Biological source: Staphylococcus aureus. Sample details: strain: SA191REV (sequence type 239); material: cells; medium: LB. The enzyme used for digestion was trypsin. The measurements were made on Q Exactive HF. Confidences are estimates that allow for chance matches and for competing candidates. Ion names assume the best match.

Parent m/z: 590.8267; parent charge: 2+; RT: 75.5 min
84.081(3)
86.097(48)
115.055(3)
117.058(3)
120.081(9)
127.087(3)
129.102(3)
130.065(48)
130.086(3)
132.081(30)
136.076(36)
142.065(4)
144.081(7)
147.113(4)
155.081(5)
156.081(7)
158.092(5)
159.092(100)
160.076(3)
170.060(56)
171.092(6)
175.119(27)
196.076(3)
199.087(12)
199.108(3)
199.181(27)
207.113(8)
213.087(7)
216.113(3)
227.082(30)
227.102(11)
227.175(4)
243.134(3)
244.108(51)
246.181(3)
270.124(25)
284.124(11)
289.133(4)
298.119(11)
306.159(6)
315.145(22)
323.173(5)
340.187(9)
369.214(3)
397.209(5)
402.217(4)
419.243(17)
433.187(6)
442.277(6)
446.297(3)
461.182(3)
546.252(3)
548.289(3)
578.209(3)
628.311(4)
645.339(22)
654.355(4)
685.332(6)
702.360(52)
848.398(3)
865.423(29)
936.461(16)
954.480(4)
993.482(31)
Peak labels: 147.113 y1 | 246.181 y2 | 446.297 y4 | 954.480 y8 | 227.175 b2 | 129.102 y1-H2O | 130.086 y1-NH3 | 936.461 y8-H2O | 199.181 a2 | 84.081 imm(K-NH3) | 86.097 imm(L/I) | 136.076 imm(Y)
Best candidate: LIEDYTSLVK (high)
Modifications: none | Elemental formula: C54H89N11O18 | Calculated monoisotopic mass: 1179.6387 Da | Error: +0.1 ppm | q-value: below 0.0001 | Residues the ladder does not order: E3-T6, S7-L8
Probable second peptide in the scan: WGAYGPELMR/2 at m/z 590.28, with 175.119 y1 | 244.108 b2 | 306.159 y2 | 315.145 b3 | 419.243 y3 | 548.289 y4 | 645.339 y5 | 702.360 y6 | 865.423 y7 | 993.482 y9